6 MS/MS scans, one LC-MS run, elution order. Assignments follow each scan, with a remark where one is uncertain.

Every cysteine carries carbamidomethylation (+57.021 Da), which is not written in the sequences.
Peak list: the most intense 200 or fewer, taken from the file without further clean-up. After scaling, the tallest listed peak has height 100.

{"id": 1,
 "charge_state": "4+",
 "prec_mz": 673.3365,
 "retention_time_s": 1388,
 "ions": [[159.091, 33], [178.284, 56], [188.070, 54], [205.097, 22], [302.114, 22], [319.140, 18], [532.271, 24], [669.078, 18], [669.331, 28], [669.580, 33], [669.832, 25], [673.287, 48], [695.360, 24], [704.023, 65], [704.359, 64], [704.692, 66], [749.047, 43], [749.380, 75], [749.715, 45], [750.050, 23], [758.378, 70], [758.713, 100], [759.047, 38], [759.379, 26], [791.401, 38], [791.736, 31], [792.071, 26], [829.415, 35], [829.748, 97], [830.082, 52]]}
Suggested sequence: no peptide assigned

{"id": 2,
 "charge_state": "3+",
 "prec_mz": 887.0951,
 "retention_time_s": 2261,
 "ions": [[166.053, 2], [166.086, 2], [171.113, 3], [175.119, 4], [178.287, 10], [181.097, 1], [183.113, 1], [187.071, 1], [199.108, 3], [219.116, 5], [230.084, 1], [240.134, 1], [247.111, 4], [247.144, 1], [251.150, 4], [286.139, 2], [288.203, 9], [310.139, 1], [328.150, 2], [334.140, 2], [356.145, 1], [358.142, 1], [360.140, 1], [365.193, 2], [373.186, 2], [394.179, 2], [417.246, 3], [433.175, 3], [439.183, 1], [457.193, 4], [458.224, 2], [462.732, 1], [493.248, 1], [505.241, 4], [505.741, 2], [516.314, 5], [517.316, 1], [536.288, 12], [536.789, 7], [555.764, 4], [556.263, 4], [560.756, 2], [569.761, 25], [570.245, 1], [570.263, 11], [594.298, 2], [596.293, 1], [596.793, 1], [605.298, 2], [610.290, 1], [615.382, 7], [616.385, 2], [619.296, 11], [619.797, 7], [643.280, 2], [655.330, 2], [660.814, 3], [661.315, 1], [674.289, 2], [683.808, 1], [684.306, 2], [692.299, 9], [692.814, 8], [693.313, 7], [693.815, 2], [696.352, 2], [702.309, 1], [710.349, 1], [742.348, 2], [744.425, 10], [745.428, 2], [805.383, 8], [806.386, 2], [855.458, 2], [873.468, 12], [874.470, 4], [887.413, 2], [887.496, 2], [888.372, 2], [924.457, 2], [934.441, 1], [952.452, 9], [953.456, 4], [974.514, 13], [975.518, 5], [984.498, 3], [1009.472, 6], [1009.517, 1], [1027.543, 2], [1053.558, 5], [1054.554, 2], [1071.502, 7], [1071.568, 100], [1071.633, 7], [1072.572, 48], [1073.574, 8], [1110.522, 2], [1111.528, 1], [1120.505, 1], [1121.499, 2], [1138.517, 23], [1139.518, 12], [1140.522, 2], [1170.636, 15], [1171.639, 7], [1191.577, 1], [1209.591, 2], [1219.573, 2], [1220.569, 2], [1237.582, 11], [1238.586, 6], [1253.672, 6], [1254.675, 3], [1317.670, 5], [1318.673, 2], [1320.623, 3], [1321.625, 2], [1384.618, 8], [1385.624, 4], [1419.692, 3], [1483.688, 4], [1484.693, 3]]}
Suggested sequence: unidentified

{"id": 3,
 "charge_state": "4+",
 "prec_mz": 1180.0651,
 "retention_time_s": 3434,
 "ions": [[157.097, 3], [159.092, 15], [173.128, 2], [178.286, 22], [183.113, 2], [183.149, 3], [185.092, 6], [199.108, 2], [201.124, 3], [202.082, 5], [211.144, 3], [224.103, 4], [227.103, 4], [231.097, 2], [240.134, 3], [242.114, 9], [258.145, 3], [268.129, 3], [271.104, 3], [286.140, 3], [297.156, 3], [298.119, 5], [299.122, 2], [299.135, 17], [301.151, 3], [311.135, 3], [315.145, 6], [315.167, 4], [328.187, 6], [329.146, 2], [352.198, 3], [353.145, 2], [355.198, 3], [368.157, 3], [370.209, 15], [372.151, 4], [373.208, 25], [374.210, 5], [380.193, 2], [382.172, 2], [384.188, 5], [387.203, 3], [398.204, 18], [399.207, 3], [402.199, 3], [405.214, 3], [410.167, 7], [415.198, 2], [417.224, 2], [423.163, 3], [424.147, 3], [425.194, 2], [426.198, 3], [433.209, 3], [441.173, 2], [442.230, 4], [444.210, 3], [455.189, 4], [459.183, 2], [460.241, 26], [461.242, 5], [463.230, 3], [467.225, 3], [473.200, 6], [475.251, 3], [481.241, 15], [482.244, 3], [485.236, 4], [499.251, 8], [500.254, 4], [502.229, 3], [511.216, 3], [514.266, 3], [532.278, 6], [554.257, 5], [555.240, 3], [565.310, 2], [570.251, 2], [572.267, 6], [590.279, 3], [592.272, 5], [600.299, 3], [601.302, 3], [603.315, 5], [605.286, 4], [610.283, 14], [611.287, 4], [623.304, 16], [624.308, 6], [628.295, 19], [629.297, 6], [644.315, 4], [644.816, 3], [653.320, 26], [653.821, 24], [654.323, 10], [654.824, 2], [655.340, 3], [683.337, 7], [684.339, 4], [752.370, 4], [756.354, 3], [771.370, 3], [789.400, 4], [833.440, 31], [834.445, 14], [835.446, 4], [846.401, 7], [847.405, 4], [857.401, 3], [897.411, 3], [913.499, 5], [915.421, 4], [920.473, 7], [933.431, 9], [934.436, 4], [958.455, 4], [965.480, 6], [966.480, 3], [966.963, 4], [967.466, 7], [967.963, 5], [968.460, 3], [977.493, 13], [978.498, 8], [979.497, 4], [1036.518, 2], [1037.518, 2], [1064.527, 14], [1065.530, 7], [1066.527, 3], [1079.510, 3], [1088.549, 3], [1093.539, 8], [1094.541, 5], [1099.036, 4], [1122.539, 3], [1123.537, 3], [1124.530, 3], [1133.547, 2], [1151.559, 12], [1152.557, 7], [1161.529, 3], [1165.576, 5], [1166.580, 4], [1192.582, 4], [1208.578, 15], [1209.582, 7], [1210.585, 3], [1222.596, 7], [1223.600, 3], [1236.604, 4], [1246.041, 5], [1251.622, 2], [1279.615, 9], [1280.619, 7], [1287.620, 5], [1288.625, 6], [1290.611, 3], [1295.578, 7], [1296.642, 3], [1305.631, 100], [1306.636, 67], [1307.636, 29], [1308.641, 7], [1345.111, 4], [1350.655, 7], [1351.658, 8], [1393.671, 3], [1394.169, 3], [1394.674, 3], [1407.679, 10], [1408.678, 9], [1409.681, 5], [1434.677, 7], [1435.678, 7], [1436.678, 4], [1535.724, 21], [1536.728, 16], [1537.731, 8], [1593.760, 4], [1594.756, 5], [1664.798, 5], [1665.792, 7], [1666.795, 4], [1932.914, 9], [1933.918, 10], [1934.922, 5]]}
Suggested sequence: unidentified

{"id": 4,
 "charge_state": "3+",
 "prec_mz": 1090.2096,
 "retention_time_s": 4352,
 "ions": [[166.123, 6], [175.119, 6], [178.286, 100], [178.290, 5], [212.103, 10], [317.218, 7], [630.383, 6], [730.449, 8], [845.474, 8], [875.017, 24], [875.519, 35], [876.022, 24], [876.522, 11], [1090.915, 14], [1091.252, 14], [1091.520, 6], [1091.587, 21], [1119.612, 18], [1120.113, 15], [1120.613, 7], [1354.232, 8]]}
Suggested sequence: unidentified

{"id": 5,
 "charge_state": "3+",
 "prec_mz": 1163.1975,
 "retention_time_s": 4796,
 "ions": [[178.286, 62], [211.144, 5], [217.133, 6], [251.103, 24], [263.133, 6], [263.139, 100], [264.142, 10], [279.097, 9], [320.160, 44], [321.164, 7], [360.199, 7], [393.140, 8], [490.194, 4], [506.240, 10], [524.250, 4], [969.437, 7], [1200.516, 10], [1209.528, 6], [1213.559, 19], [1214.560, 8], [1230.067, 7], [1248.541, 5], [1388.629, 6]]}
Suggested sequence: unidentified

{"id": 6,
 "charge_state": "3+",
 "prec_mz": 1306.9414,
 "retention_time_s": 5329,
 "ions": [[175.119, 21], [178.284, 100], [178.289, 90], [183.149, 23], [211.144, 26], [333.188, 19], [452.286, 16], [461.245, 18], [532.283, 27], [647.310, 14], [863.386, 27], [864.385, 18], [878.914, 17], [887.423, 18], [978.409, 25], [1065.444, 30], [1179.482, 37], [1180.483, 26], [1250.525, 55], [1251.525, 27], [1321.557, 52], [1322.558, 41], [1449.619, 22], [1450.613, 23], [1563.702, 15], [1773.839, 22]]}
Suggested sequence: STVTPGGAACRYNDIIPADHCLHDVQDMSTLNHPR, probability 60%
Assignments:
ion	m/z
y1	175.119
b17-NH3++	878.914
b17++	887.423
b14	1450.613
b15	1563.702
b17	1773.839

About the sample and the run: The sample was prepared from Escherichia coli. The sample: run type: fraction series; strain: K12; material: affinity pull-down eluate from cell lysate; genotype: SPA-tagged nusG; treatment: anti-FLAG pull-down, bait NusG; extract: sulfo-SDA crosslinked tryptic peptides, peptide size exclusion fraction; fraction: SEC fraction 06. The protein sample was treated with trypsin for digestion. Analysis was carried out on Orbitrap Fusion Lumos.